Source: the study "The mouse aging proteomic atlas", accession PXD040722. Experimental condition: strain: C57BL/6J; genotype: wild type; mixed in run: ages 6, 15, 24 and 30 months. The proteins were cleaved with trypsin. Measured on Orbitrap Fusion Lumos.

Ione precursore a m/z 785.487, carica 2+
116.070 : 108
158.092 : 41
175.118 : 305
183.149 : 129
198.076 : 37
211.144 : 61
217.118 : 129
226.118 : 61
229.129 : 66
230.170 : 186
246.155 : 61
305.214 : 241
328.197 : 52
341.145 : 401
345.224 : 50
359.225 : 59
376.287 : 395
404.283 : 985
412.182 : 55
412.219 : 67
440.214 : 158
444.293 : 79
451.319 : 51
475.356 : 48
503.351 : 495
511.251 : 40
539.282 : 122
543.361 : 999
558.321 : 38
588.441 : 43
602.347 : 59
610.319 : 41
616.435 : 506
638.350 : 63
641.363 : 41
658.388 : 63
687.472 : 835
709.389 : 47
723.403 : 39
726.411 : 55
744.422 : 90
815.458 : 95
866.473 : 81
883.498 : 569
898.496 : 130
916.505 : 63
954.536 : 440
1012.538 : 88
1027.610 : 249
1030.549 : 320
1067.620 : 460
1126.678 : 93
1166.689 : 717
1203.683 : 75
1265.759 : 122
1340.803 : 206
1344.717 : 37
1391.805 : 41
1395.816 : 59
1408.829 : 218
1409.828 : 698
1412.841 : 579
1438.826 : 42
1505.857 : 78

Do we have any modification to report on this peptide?
Yes, the peptide has a TMTpro tag on the N-terminus.

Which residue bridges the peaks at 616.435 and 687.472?
The spacing of 71.037 matches alanine (A), whose residue mass is 71.037.

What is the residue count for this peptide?
Residue count: 12.

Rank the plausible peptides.
(+304.21)-VVLAPQDVVVAR (prob. 99%)

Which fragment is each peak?
543.361,y5
404.283,b1
687.472,b4
1166.689,y11
883.498,y8
616.435,b3
503.351,b2
1067.620,y10
954.536,y9
341.145,int. PQD
376.287,a1
175.118,y1
1027.610,b7
305.214,cleaved tag
440.214,int. PQDV
539.282,int. PQDVV
1126.678,b8
866.473,y8-NH3
444.293,y4
229.129,y2-NH3
638.350,int. PQDVVV
658.388,y6
246.155,y2
226.118,int. PQ
412.182,int. APQD
328.197,y3-NH3
345.224,y3
475.356,a2
588.441,a3
158.092,y1-NH3
641.363,y6-NH3